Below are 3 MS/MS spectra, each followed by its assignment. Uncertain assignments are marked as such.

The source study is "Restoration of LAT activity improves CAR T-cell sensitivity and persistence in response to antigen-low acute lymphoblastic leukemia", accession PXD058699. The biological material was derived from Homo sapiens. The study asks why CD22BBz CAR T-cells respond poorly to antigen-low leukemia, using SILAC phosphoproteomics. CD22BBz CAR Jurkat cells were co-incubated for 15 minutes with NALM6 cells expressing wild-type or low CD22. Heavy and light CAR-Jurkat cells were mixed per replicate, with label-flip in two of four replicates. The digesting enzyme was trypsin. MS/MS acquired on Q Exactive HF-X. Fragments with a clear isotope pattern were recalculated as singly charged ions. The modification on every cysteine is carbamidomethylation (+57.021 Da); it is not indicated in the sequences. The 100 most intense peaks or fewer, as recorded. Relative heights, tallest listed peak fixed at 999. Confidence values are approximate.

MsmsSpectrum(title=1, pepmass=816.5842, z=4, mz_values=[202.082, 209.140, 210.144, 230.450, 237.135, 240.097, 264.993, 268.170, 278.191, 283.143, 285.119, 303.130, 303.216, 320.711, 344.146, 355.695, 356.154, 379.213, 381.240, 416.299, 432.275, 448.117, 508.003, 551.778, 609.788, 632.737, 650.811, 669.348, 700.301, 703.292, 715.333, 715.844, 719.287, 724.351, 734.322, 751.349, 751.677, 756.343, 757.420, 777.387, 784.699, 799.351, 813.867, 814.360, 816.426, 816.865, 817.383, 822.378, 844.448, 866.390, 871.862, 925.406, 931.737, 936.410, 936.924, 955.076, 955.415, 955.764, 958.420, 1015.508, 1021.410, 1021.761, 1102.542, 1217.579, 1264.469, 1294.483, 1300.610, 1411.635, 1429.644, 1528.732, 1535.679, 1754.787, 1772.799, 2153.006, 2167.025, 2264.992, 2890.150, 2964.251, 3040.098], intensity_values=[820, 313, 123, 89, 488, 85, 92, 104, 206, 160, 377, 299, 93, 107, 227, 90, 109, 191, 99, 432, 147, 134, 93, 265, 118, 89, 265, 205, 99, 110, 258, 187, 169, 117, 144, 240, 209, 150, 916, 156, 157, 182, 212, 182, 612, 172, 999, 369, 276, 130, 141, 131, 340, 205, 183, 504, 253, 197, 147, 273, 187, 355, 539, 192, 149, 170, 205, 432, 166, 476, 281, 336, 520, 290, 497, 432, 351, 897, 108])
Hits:
1) SNTACDGDKESEVEDVET[Phospho]DSGNSPEDLRK - 0.99
PTMs: phosphorylation on T18 | Backbone bonds with an ion: 13 of 28 | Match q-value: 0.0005
Peak identities:
y(6) 757.420
y(27)-H3PO4 2964.251
b(2) 202.082
y(10) 1102.542
y(16)-H3PO4 1772.799
y(14)-H3PO4 1528.732
y(3) 416.299
b(3)-H2O 285.119
y(15)-H3PO4++ 822.378
y(25) 2890.150
b(3) 303.130
y(7) 844.448
y(9) 1015.508
y(10)++ 551.778
y(12)-H3PO4++ 650.811
y(13)-H3PO4++ 715.333
internal VED 344.146
y(14)++ 813.867
y(12)-H3PO4 1300.610
y(11) 1217.579
y(6)++ 379.213
y(27)+++ 1021.410
b(12) 1294.483
y(13)-H3PO4 1429.644
b(4)-H2O 356.154
y(18)+++ 700.301
y(2) 303.216

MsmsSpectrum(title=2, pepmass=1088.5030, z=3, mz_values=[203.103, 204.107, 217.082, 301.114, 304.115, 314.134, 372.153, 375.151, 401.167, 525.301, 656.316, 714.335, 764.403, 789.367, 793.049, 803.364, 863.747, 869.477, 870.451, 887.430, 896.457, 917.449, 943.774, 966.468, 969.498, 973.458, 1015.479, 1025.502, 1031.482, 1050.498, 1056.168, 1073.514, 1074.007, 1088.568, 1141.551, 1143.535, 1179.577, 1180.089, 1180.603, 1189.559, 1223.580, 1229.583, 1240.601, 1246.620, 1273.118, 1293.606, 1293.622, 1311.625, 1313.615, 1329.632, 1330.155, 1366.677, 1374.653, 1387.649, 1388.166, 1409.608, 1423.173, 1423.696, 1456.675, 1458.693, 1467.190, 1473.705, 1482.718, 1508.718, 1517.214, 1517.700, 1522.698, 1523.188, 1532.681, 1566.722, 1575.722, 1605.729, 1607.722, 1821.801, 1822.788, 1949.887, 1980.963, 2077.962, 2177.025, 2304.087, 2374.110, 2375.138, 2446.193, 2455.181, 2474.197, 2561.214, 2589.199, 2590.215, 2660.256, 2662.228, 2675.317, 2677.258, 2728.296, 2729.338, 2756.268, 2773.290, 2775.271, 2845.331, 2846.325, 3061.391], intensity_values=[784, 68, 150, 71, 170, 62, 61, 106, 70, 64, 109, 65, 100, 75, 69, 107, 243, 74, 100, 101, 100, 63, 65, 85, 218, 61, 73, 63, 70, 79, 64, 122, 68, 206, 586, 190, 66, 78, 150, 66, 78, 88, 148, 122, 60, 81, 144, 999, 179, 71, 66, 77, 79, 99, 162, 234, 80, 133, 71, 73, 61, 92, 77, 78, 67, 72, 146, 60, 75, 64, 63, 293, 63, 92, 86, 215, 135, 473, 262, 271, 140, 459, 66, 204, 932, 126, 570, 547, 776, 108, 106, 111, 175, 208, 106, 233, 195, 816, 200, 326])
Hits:
1) APTTVEDRVGDST[Phospho]PVSEKPVSAAVDANASESP - 0.55
2) APTTVEDRVGDS[Phospho]TPVSEKPVSAAVDANASESP - 0.40
The doubt is over which residue is modified.
Peak identities under the best match:
b(13)-H3PO4 1311.625
b(24) 2474.197
b(28) 2845.331
y(2) 203.103
b(26) 2660.256
b(11) 1141.551
b(25) 2589.199
b(25) isotope 2590.215
b(23) 2375.138
b(30) 3061.391
b(15) 1605.729
b(22) 2304.087
b(13) 1409.608
b(9) 969.498
b(18) 1949.887
b(28) isotope 2846.325
b(22)-H2O++ 1143.535
internal SES 304.115
internal SE 217.082
b(30)-NH3++ 1522.698
a(25) 2561.214
b(20)++ 1073.514
b(13)-H3PO4++ 656.316
b(15)++ 803.364
b(27)-H2O 2756.268
internal ASES 375.151
b(8) 870.451
b(27)++ 1387.649
b(17) 1821.801
b(28)++ 1423.173
b(19)-NH3++ 1015.479
internal DAN 301.114
y(11) 1031.482
y(4)-H2O 401.167
y(2) isotope 204.107
b(20)++ isotope 1074.007
a(24) 2446.193
b(7) 714.335
y(3)-H2O 314.134
internal DANA 372.153
b(30)-NH3++ isotope 1523.188

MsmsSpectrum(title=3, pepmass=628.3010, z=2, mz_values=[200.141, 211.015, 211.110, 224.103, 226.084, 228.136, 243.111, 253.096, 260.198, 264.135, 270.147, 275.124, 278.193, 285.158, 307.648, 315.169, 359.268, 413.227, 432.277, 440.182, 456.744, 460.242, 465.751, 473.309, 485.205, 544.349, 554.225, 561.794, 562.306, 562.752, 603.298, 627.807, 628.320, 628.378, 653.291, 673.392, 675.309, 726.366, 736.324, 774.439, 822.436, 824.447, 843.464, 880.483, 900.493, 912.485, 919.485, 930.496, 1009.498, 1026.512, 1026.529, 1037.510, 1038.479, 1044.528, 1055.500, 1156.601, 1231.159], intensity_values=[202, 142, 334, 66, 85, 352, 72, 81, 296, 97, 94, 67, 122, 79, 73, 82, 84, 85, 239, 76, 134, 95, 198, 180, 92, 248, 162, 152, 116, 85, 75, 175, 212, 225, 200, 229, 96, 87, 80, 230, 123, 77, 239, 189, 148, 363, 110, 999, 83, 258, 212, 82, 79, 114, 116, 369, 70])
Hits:
1) LNSS[Phospho]TEANVIK - 0.95
PTMs: phosphorylation on S4 | Backbone bonds with an ion: 8 of 10 | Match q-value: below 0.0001
Peak identities:
y(9)-H3PO4 930.496
b(2) 228.136
b(2)-NH3 211.110
y(2) 260.198
y(5) 544.349
y(8)-H3PO4 843.464
y(7) 774.439
y(6) 673.392
a(2) 200.141
y(9)-H3PO4++ 465.751
y(4) 473.309
y(10)-H3PO4 1044.528
y(10)-H2O++ 562.752
y(3) 359.268
b(3) 315.169
internal ANV 285.158